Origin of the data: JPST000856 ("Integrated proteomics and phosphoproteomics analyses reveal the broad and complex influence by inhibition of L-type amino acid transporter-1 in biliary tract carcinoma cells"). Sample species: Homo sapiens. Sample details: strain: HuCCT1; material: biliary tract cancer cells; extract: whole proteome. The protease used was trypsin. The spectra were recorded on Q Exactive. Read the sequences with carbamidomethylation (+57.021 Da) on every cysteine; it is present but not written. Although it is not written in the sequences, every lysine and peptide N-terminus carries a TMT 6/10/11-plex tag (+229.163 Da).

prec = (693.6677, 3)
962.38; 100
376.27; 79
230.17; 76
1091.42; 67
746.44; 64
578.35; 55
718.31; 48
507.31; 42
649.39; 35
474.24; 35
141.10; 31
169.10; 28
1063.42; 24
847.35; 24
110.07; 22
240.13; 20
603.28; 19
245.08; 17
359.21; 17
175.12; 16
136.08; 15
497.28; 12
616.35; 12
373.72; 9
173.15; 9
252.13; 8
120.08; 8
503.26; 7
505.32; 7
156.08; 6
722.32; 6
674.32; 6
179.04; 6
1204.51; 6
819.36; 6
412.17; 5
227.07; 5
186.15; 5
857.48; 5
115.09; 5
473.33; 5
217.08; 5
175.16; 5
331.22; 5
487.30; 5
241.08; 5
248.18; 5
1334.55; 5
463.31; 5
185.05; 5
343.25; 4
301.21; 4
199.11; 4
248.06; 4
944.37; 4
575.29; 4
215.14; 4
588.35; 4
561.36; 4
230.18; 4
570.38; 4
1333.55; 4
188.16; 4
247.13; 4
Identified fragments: 376.27 -> y1, 507.31 -> y2, 578.35 -> y3, 649.39 -> y4, 746.44 -> y5, 373.72 -> y5(2+), 359.21 -> b1, 474.24 -> b2, 603.28 -> b3, 718.31 -> b4, 847.35 -> b5, 962.38 -> b6, 1091.42 -> b7, 1204.51 -> b8, 1333.55 -> b9, 857.48 -> y6-H2O, 944.37 -> b6-H2O, 331.22 -> a1, 575.29 -> a3, 819.36 -> a5, 1063.42 -> a7, 141.10 -> int(PA-CO), 169.10 -> int(PA), 217.08 -> int(DE-CO), 227.07 -> int(DE-H2O), 240.13 -> int(PAA), 245.08 -> int(DE), 230.17 -> whole tag, 1334.55 -> b9 13C
Top candidate: EDEDEDEIEPAAMK (confidence 0.99)
Modifications: only the fixed ones; Calculated monoisotopic mass: 2077.9767 Da; Error: +2.2 ppm; Matched intensity: 78%; Backbone bonds with an ion: 13 of 13; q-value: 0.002; Source protein: Nucleolin (NCL, P19338); Location: 163-176; Organism: Homo sapiens; Observed mass: 2077.981 Da; Residues whose order the peaks leave open: none